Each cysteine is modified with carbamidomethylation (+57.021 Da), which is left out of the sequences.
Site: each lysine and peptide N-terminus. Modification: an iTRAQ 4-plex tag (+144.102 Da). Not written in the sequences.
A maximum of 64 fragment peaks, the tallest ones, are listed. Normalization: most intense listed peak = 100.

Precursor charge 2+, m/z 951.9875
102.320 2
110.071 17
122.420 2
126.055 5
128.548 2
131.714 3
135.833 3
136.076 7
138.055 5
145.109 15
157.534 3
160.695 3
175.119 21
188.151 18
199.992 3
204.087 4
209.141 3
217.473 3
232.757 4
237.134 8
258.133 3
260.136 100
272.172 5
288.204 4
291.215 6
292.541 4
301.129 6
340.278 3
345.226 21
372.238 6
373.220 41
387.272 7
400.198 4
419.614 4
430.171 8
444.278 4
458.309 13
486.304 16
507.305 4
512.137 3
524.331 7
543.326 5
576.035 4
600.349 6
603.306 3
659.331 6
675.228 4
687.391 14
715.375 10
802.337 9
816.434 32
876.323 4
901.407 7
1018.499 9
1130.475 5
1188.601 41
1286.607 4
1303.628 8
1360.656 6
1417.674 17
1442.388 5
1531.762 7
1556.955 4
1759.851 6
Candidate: DILGGN[+0.9840]GISDEYHVIR (confidence 0.99)
Modifications: deamidation on N6 | Chemical formula: C80[13C]3H131N22[15N]O28 | Error: -0.0 ppm | Share of listed intensity explained: 74% | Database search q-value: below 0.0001 | From protein: Glutaryl-CoA dehydrogenase, mitochondrial (Gcdh, Q60759) | Location: 387-402 | Taxon: Mus musculus | Stretches of unproven order: G7-I8, S9-D10
Ions assigned: {"imm H": 110.07, "imm Y": 136.08, "tag ion": 145.11, "y1": 175.12, "int HV-CO": 209.14, "int HV": 237.13, "b1": 260.14, "y2": 288.20, "int YH": 301.13, "a2": 345.23, "b2": 373.22, "y3": 387.27, "int YHV": 400.20, "int EYH": 430.17, "a3": 458.31, "b3": 486.30, "y4-NH3": 507.31, "y4": 524.33, "b4": 543.33, "b5": 600.35, "y5": 687.39, "b6": 715.38, "y6": 816.43, "y8": 1018.50, "y10": 1188.60, "y11-NH3": 1286.61, "y11": 1303.63, "y12": 1360.66, "y13": 1417.67}

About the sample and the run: The material is from Mus musculus. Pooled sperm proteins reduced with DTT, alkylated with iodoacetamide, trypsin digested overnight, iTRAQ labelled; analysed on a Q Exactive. Conditions of this sample: material: sperm; itraq mix: Cmtm4 knockout and wild type. Proteins were cut into peptides with trypsin. Instrument used: Q Exactive.